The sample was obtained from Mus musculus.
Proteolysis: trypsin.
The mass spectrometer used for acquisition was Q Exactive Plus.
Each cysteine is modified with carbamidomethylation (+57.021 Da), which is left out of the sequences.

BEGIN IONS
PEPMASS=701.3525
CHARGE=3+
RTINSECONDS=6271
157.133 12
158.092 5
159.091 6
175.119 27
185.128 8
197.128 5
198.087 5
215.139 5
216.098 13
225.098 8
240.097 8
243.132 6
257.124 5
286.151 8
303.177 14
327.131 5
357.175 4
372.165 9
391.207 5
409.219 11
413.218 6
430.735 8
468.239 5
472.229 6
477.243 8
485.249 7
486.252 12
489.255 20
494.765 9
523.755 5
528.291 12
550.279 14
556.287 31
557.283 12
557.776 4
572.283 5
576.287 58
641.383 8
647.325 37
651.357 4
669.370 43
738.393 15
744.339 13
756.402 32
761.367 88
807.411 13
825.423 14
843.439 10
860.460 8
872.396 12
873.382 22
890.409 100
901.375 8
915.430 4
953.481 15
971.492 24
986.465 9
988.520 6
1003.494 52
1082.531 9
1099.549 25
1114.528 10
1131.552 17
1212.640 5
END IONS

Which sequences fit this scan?
ALSHFLSSQQLENASWQR
Estimated probability: 0.99

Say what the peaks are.
  157.133 a2
  158.092 y1-NH3
  159.091 imm W
  175.119 y1
  185.128 b2
  198.087 int. SQ-H2O
  215.139 int. LE-CO
  216.098 int. SQ
  225.098 int. SH
  243.132 int. LE
  257.124 int. QQ
  286.151 y2-NH3
  303.177 y2
  357.175 int. LEN
  372.165 int. SHF
  391.207 b4-H2O
  409.219 b4
  413.218 b8-H2O++
  472.229 y3-NH3
  477.243 b9-H2O++
  485.249 int. LSHF
  486.252 b9++
  489.255 y3
  528.291 a5
  550.279 b10++
  556.287 b5
  576.287 y4
  647.325 y5
  651.357 b6-H2O
  669.370 b6
  738.393 b7-H2O
  744.339 y6-NH3
  756.402 b7
  761.367 y6
  825.423 b8-H2O
  843.439 b8
  872.396 y7-H2O
  873.382 y7-NH3
  890.409 y7
  953.481 b9-H2O
  971.492 b9
  986.465 y8-NH3
  1003.494 y8
  1082.531 b10-NH3
  1099.549 b10
  1114.528 y9-NH3
  1131.552 y9
  1212.640 b11